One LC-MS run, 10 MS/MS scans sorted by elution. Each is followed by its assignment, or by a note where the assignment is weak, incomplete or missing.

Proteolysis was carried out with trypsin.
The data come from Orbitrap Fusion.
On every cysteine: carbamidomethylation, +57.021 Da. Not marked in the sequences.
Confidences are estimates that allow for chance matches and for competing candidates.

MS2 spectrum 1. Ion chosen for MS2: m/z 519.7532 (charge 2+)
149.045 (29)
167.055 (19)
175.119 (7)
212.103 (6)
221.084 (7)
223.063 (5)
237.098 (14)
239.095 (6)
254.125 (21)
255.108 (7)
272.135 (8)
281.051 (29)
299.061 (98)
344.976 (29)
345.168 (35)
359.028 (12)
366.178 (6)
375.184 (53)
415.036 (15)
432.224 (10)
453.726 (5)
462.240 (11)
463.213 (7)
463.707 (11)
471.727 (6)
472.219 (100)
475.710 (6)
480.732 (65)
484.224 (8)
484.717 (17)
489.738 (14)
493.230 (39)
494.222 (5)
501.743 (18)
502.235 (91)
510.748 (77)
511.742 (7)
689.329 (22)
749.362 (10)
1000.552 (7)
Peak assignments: nothing assigned
Putative IDs: no reliable match

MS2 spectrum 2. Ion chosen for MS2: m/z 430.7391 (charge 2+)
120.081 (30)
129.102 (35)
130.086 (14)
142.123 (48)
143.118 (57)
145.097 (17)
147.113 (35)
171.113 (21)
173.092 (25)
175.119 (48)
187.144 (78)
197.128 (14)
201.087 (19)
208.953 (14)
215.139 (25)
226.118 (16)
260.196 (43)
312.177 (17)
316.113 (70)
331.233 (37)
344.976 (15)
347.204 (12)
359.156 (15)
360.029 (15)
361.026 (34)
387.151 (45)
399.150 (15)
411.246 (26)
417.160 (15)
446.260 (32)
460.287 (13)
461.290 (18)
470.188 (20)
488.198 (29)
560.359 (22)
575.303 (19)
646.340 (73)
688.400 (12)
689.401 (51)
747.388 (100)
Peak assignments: y1+ at 147.113 | y2+ at 260.196 | y3+ at 331.233 | y4+ at 446.260 | y5+ at 575.303 | y6+ at 646.340 | y7+ at 747.388 | b2+ at 215.139 | y1-H2O+ at 129.102 | y1-NH3+ at 130.086 | b2-H2O+ at 197.128 | a2+ at 187.144 | AED internal at 316.113 | AEDA internal at 387.151 | TAED internal at 417.160
Putative IDs:
1) ITAEDALK [near certain]

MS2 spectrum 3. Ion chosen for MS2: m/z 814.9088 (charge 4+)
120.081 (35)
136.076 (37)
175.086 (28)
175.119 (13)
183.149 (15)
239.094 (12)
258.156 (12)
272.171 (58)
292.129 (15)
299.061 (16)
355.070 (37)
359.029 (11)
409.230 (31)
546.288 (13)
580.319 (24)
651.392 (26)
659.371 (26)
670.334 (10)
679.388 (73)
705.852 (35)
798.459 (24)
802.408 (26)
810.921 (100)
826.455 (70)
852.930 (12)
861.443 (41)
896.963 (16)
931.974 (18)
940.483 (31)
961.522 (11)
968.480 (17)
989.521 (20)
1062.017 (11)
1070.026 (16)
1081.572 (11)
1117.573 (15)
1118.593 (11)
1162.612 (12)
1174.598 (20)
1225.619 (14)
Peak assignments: nothing assigned
Putative IDs: not identified

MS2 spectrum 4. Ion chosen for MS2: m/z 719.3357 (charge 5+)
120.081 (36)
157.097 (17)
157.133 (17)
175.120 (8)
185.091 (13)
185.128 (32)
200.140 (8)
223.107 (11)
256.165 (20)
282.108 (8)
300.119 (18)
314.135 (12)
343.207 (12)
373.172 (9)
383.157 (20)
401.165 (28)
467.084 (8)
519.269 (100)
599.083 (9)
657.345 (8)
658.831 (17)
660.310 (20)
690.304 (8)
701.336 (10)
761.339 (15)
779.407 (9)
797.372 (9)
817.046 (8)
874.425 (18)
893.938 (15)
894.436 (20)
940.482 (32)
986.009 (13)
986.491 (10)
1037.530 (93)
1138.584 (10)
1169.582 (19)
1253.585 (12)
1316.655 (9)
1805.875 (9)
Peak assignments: nothing assigned
Putative IDs: none found

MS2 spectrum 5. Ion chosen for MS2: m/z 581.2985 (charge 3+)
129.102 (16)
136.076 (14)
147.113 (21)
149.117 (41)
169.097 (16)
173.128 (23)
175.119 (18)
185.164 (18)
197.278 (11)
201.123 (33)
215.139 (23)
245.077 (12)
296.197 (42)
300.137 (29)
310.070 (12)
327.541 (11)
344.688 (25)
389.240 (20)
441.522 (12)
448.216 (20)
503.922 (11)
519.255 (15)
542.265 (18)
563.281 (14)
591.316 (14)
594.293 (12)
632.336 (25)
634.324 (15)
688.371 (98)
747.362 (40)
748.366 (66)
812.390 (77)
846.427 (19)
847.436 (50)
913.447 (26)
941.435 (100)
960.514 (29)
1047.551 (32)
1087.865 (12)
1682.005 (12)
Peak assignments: y1+ at 147.113 | y3+ at 389.240 | y5+ at 591.316 | y6+ at 688.371 | y6++ at 344.688 | b6+ at 812.390 | b7+ at 941.435 | y1-H2O+ at 129.102 | b8-NH3++ at 519.255 | a7+ at 913.447 | PAM internal at 300.137 | PAMLE internal at 542.265 | immonium Y at 136.076
Putative IDs:
1) YRYTLDELPAMLEK [very likely]

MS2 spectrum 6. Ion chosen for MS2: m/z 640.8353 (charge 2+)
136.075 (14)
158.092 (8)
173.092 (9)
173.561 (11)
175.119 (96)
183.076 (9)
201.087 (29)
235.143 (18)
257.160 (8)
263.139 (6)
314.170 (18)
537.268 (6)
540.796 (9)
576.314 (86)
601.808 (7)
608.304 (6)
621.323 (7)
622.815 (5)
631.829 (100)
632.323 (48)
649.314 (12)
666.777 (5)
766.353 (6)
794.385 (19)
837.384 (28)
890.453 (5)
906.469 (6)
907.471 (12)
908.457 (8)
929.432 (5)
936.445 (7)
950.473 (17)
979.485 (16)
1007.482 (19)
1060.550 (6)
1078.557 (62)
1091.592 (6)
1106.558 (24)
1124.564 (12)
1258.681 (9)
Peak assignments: y1+ at 175.119 | y9+ at 1124.564 | b6+ at 837.384 | b7+ at 936.445 | b8+ at 1007.482 | b9+ at 1106.558 | y1-NH3+ at 158.092 | y2-NH3+ at 257.160 | a7+ at 908.457 | a8+ at 979.485 | a9+ at 1078.557 | prec-H2O++ at 631.829 | prec-NH3++ at 632.323 | immonium Y at 136.075
Putative IDs:
1) RRNCYSVAVR [likely]

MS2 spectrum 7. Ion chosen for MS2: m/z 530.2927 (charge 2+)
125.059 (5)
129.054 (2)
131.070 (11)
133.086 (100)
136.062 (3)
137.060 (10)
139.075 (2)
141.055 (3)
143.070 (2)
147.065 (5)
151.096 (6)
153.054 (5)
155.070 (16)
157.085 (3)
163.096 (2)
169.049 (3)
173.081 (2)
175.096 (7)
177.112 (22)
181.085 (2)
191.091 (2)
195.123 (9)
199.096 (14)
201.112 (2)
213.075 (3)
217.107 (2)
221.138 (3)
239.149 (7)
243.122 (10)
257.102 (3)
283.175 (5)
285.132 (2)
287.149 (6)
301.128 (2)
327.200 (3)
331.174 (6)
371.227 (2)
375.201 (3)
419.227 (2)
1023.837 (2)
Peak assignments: y4+ at 375.201 | b4+ at 371.227
Putative IDs:
1) LVSANTVGGNK [toss-up]

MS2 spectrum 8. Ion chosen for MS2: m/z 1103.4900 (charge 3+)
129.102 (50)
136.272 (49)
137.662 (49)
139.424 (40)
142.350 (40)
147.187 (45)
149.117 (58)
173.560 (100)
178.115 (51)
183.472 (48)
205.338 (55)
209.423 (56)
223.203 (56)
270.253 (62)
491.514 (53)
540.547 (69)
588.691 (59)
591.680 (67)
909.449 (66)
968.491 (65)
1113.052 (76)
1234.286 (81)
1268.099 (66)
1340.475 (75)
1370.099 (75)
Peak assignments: nothing assigned
Putative IDs: not identified

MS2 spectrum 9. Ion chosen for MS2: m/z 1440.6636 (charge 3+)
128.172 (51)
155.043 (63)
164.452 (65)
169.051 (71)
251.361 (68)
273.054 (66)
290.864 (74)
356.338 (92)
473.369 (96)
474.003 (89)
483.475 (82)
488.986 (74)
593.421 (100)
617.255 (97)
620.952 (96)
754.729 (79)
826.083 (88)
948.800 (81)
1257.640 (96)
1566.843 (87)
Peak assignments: nothing assigned
Putative IDs: no peptide assigned

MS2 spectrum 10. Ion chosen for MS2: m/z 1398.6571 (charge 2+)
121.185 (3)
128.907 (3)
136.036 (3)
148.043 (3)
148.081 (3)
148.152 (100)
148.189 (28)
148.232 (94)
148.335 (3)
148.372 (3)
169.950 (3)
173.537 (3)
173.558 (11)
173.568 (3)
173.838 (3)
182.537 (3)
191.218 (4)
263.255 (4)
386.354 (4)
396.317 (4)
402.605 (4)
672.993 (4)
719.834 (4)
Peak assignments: nothing assigned
Putative IDs: no peptide assigned